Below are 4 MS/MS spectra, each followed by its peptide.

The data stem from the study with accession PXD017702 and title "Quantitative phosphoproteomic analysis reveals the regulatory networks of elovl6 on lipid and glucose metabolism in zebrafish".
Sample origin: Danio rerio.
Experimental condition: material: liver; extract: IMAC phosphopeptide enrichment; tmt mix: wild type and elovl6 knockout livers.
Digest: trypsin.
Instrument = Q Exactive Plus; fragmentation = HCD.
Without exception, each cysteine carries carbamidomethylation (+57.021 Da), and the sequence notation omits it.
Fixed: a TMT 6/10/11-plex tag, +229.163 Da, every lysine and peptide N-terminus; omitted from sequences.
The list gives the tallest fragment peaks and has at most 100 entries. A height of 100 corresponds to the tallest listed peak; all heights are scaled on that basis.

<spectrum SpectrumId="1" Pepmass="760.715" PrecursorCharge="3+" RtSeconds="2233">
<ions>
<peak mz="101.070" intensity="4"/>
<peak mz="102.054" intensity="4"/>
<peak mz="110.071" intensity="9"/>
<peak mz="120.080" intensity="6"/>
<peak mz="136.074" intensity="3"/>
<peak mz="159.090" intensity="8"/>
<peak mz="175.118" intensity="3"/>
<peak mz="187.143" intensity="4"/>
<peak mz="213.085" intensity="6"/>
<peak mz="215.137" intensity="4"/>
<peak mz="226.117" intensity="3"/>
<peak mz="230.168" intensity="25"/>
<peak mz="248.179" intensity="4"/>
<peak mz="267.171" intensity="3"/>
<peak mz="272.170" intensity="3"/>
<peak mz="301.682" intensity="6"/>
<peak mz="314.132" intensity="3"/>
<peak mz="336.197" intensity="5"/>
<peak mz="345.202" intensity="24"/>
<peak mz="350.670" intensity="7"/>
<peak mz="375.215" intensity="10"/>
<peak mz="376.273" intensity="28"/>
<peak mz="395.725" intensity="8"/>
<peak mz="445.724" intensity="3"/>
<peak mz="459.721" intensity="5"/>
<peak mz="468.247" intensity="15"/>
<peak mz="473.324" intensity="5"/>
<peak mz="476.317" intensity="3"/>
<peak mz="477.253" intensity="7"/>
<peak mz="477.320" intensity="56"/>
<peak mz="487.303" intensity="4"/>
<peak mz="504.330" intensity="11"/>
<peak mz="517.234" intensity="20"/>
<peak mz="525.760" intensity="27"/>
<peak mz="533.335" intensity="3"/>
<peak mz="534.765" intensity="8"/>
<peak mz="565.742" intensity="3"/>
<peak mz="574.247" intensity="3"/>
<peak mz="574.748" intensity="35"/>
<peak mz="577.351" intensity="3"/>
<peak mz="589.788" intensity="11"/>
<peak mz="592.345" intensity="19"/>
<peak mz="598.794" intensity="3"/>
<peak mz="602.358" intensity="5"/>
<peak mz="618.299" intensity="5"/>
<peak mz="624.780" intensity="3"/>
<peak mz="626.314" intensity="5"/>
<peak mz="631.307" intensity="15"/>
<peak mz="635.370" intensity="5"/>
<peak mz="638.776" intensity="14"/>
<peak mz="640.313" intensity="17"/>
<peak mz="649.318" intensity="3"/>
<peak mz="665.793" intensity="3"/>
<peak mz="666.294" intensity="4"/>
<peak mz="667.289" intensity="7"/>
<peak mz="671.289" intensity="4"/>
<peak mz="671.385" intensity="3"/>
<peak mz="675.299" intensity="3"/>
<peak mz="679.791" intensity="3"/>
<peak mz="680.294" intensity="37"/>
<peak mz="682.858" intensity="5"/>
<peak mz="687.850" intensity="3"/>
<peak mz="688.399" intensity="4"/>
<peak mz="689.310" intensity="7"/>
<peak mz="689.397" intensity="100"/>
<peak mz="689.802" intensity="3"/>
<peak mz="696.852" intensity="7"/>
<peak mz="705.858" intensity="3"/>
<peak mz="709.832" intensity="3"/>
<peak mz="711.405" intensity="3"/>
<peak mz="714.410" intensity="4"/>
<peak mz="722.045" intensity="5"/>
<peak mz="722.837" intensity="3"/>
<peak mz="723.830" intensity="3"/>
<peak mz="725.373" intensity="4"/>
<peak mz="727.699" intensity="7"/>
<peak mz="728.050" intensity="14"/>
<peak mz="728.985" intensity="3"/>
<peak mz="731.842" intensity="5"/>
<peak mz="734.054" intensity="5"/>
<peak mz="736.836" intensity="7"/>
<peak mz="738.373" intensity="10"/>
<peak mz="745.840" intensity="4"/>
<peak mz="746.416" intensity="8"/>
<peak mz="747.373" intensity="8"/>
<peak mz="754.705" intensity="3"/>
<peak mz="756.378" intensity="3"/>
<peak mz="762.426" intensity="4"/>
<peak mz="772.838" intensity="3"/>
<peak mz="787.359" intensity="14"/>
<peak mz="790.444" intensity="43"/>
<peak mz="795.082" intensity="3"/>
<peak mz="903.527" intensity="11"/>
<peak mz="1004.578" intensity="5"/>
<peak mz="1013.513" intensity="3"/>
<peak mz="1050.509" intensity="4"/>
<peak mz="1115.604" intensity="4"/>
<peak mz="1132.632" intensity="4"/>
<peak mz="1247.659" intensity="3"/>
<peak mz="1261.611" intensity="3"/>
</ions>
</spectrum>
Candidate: FRS(ph)FADDQTITPDTK, probability 99%
Calculated monoisotopic mass: 2279.1241 Da; Explained intensity: 72%
Peak annotations: y_1 (376.27); y_2 (477.32); y_3 (592.35); y_4 (689.40); y_4(2+) (345.20); y_5 (790.44); y_5(2+) (395.73); y_6 (903.53); y_7 (1004.58); y_8 (1132.63); y_9 (1247.66); b_2 (533.34); b_2(2+) (267.17); b_3(2+) (350.67); b_5(2+) (459.72); b_6(2+) (517.23); b_7(2+) (574.75); b_8(2+) (638.78); b_10(2+) (745.84); y_4-H2O (671.39); y_4-H2O(2+) (336.20); y_8-NH3 (1115.60); b_3-H3PO4 (602.36); b_3-H3PO4(2+) (301.68); b_4-H3PO4(2+) (375.22); b_6-H3PO4(2+) (468.25); b_7-H3PO4 (1050.51); b_7-H3PO4(2+) (525.76); b_7-H2O(2+) (565.74); b_8-H3PO4(2+) (589.79); b_9-H3PO4(2+) (640.31); b_9-H2O(2+) (680.29); b_10-H3PO4(2+) (696.85); b_10-H2O(2+) (736.84); b_11-H3PO4(2+) (747.37); b_11-H2O(2+) (787.36); parent-H3PO4(3+) (728.05); parent-H2O(3+) (754.71); int(TI-CO) (187.14); int(PD) (213.09); int(TI) (215.14); int(TPD) (314.13); Imm-Q (101.07); Imm-F (120.08); tag ion (230.17)

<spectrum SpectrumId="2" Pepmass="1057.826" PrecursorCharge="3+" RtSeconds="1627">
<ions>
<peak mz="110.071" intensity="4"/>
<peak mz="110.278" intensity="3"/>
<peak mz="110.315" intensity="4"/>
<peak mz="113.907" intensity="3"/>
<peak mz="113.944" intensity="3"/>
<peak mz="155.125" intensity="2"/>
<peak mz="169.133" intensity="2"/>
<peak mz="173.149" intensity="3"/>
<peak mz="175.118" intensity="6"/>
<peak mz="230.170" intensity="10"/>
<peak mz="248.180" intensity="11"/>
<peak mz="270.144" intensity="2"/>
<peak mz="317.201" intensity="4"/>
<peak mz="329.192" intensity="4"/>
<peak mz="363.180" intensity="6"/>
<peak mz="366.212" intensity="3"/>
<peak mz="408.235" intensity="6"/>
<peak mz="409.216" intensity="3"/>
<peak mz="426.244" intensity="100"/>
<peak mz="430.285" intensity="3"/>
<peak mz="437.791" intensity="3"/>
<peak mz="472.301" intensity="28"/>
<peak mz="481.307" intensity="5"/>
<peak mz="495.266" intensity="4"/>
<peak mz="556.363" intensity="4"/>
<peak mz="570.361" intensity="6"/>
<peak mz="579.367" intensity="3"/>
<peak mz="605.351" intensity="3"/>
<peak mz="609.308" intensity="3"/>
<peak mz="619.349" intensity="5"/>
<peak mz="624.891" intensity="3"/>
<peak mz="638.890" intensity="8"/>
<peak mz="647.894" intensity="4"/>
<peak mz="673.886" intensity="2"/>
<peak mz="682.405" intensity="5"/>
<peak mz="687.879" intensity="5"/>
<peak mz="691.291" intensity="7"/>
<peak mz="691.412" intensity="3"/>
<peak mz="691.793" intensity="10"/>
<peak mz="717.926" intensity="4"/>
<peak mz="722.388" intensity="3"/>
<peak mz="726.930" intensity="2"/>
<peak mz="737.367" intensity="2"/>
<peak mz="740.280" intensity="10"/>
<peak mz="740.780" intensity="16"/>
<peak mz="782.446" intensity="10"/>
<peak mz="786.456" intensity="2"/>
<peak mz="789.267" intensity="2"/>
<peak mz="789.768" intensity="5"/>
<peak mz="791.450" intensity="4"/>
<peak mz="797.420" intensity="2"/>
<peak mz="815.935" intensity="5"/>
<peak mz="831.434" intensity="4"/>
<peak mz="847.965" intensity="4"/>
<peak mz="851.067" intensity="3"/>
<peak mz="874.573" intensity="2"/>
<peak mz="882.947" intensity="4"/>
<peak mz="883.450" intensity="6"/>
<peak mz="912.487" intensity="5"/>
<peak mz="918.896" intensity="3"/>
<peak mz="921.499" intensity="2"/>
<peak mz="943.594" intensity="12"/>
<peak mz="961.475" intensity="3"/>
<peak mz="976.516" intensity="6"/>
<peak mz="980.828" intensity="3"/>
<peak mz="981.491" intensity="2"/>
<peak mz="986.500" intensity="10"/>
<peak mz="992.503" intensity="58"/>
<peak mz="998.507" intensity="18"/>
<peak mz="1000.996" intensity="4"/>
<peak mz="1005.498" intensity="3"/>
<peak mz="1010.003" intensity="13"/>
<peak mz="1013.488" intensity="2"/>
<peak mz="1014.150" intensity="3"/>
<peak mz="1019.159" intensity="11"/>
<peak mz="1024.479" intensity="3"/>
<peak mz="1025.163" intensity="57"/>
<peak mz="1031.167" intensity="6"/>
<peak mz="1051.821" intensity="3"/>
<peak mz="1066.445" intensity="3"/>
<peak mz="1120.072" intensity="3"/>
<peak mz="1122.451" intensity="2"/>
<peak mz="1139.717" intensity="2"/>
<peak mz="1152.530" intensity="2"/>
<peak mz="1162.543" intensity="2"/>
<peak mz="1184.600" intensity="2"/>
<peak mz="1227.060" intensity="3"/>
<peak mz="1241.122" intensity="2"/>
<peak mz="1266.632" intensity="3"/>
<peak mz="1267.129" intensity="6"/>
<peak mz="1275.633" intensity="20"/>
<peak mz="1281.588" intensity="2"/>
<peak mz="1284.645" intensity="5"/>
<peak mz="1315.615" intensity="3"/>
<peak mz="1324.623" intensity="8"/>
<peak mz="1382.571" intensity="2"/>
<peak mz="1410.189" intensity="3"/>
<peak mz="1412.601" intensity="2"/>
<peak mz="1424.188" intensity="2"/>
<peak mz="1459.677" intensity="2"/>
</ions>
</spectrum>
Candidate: SLSKS(ph)PVHSAEMEQGTEQNS(ph)PPGR, probability 99%
Calculated monoisotopic mass: 3170.4511 Da; Explained intensity: 51%
Peak annotations: y_1 (175.12); y_3 (329.19); y_4 (426.24); y_10 (1122.45); b_1 (317.20); b_2 (430.29); b_4 (874.57); b_4(2+) (437.79); b_7(2+) (619.35); b_8(2+) (687.88); b_11(2+) (831.43); b_13(2+) (961.48); y_4-H2O (408.24); y_4-NH3 (409.22); y_5-H3PO4 (495.27); y_6-H3PO4 (609.31); y_7-H3PO4 (737.37); y_10-H3PO4 (1024.48); y_11-H3PO4 (1152.53); y_12-H3PO4 (1281.59); y_17-H3PO4(2+) (918.90); b_5-H3PO4 (943.59); b_5-H3PO4(2+) (472.30); b_7-H3PO4 (1139.72); b_7-H3PO4(2+) (570.36); b_8-H3PO4(2+) (638.89); b_9-H3PO4(2+) (682.41); b_9-H2O(2+) (722.39); b_10-H3PO4(2+) (717.93); b_11-H3PO4(2+) (782.45); b_12-H3PO4(2+) (847.97); b_13-H3PO4(2+) (912.49); b_14-H3PO4(2+) (976.52); b_17-H3PO4(2+) (1120.07); b_19-H3PO4(2+) (1241.12); b_20-H3PO4(2+) (1324.62); parent-H3PO4(3+) (1025.16); parent-H2O(3+) (1051.82); Imm-H (110.07); tag ion (230.17)

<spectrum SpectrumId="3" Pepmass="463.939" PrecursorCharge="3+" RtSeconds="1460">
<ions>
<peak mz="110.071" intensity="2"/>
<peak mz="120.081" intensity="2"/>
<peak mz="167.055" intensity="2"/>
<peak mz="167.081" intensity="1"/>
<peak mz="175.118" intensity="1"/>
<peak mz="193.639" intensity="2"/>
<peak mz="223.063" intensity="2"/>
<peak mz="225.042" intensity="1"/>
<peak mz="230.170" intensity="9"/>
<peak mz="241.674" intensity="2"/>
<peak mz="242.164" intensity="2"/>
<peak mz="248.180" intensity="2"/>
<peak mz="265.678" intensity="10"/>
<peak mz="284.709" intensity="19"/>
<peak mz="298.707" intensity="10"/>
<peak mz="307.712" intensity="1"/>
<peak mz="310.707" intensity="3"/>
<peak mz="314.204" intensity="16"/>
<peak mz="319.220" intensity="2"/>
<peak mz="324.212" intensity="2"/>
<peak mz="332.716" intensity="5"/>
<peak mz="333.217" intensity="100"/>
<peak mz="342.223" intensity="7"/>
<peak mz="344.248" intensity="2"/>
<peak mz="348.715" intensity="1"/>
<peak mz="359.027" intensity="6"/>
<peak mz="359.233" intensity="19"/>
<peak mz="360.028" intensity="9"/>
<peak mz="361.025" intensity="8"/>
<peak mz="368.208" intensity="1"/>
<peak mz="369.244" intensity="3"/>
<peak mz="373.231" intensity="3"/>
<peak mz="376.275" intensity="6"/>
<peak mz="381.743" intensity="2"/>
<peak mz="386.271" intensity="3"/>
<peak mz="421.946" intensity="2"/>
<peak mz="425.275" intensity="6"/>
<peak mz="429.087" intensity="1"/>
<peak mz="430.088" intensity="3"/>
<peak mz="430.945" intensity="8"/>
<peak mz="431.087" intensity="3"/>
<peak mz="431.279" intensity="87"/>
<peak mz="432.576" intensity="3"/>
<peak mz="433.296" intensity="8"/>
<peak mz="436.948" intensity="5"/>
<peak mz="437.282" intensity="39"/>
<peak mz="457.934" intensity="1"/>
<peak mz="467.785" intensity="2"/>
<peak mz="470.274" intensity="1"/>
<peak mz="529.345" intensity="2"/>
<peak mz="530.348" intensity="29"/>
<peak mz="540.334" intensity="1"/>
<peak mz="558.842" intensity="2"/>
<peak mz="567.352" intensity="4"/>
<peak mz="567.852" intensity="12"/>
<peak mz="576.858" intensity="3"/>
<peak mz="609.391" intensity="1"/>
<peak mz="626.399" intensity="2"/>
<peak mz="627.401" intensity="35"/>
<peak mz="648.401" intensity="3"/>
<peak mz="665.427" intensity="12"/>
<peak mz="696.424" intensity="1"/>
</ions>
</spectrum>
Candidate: RPLS(ph)PPGK, probability 99%
Calculated monoisotopic mass: 1388.7947 Da; Explained intensity: 62%
Peak annotations: y_1 (376.28); y_2 (433.30); y_3 (530.35); y_3(2+) (265.68); y_4 (627.40); y_4(2+) (314.20); b_1 (386.27); b_1(2+) (193.64); b_2(2+) (242.16); b_3(2+) (298.71); y_4-H2O (609.39); y_5-H3PO4 (696.42); y_5-H3PO4(2+) (348.72); b_4-H3PO4 (665.43); b_4-H3PO4(2+) (333.22); b_5-H3PO4(2+) (381.74); parent-H3PO4(3+) (431.28); parent-H2O(3+) (457.93); tag ion (230.17)

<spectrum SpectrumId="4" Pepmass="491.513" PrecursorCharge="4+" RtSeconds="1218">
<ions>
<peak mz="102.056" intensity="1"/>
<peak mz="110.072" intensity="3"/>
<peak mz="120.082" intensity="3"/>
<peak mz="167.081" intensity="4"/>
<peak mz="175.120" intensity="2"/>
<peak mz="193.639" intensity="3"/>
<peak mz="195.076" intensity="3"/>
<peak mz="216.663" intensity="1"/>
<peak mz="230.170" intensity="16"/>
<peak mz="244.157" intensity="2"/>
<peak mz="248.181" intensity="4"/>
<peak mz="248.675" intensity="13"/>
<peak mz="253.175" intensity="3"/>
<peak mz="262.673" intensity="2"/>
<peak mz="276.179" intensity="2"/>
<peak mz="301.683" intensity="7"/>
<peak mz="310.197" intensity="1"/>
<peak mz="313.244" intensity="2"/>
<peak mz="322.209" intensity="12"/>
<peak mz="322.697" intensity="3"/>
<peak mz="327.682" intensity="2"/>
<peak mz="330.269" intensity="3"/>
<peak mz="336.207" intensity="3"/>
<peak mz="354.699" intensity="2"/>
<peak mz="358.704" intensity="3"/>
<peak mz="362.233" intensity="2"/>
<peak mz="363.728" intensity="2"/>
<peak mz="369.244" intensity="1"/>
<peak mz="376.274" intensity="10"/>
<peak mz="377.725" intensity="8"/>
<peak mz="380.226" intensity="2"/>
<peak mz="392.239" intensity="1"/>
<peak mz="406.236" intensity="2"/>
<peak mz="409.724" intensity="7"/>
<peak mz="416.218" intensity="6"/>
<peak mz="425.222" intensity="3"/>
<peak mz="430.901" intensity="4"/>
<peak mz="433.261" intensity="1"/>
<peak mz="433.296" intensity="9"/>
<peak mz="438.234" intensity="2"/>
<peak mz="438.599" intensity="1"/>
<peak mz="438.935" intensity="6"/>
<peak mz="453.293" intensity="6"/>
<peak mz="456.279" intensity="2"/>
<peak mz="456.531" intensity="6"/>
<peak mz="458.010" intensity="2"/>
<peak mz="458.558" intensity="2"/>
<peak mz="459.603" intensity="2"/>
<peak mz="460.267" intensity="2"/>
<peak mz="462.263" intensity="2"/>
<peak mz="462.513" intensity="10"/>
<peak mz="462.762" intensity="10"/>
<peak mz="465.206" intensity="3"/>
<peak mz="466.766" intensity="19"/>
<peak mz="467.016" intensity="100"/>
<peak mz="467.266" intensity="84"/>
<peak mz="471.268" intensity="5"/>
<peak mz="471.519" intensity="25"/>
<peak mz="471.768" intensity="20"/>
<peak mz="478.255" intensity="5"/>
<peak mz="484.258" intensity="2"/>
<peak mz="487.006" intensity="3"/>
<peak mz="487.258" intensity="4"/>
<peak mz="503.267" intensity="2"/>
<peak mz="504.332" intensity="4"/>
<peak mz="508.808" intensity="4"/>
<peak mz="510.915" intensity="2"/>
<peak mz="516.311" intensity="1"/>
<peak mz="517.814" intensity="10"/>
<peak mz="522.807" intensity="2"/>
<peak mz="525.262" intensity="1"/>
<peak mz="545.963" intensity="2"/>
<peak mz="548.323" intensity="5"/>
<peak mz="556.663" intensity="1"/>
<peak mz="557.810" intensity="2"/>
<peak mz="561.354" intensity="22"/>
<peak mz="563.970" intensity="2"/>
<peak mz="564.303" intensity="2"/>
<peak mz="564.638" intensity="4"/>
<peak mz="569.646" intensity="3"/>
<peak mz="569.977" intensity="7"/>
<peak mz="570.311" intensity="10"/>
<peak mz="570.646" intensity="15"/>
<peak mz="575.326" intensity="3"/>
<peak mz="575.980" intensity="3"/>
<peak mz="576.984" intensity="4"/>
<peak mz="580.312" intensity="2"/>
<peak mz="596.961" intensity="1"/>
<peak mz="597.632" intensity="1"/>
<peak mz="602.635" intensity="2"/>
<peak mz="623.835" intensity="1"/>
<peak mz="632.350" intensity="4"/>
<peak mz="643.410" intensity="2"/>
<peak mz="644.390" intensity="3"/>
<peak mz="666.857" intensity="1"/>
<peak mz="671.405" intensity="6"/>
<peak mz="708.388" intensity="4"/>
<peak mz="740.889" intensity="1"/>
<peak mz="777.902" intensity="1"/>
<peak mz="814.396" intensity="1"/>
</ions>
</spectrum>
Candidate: RFS(ph)NDEKDGK, probability 99%
Calculated monoisotopic mass: 1962.0180 Da; Explained intensity: 47%
Peak annotations: y_1 (376.27); y_2 (433.30); y_3 (548.32); y_4(2+) (453.29); y_5(2+) (517.81); y_6(2+) (575.33); y_7(2+) (632.35); b_1(2+) (193.64); b_5(2+) (465.21); b_8(3+) (510.92); y_5-H2O(2+) (508.81); y_7-NH3(2+) (623.84); y_8-H3PO4(2+) (666.86); b_2-NH3 (516.31); b_3-H3PO4(2+) (301.68); b_4-H3PO4(2+) (358.70); b_5-H3PO4(2+) (416.22); parent-H3PO4(4+) (467.02); parent-H2O(4+) (487.01); parent-NH3(4+) (487.26); Imm-E (102.06); Imm-F (120.08); tag ion (230.17); parent-H3PO4(4+) isotope (467.27)